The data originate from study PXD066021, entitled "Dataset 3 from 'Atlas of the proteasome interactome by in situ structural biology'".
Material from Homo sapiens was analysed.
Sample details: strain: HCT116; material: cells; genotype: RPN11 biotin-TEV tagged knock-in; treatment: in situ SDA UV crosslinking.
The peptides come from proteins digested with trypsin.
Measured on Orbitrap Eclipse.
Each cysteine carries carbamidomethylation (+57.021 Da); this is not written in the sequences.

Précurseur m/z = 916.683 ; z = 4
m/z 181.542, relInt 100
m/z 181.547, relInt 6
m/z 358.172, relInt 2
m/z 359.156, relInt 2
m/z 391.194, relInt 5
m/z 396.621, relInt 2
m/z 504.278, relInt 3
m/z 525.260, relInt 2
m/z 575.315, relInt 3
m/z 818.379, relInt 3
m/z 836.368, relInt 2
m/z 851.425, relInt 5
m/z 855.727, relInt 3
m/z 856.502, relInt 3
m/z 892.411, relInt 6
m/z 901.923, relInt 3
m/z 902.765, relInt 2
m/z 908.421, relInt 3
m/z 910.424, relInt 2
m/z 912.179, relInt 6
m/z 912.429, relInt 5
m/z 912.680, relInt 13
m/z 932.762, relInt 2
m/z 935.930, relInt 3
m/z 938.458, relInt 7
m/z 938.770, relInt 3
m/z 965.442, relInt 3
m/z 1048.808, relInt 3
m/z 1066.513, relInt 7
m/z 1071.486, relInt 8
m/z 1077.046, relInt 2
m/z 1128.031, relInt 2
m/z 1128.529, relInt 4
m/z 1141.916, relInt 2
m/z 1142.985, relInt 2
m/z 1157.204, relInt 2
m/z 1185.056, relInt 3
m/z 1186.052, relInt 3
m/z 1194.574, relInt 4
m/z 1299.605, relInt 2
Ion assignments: y3 391.194 | y4 504.278 | y5 575.315 | y7 851.425 | y8 938.458 | y9 1066.513 | y10 1194.574 | b15²⁺ 892.411 | b16²⁺ 935.930 | b19²⁺ 1071.486 | b20²⁺ 1128.031 | b21²⁺ 1185.056 | b23²⁺ 1299.605 | precursor-H2O⁴⁺ 912.179 | precursor-NH3⁴⁺ 912.429 | internal TQQ 358.172 | internal SGVD 359.156 | precursor-NH3⁴⁺+i 912.680 | b20²⁺+i 1128.529
Ranking: {"VVGWYHSHPGFGCWLSGVDINTQQSFEALSER": "90%"}
Chemical formula: C165H235N45O49S; Share of listed intensity explained: 38%; Cleavages seen: 12 of 31; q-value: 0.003; Protein: 26S proteasome non-ATPase regulatory subunit 14 (PSMD14, O00487); Position in protein: 108-139; Organism: Homo sapiens; Observed mass: 3662.703 Da; Cleavage: one end was not made by the enzyme; Order not shown by the fragments: V1-L15, G17-D19, F26-E27, S30-R32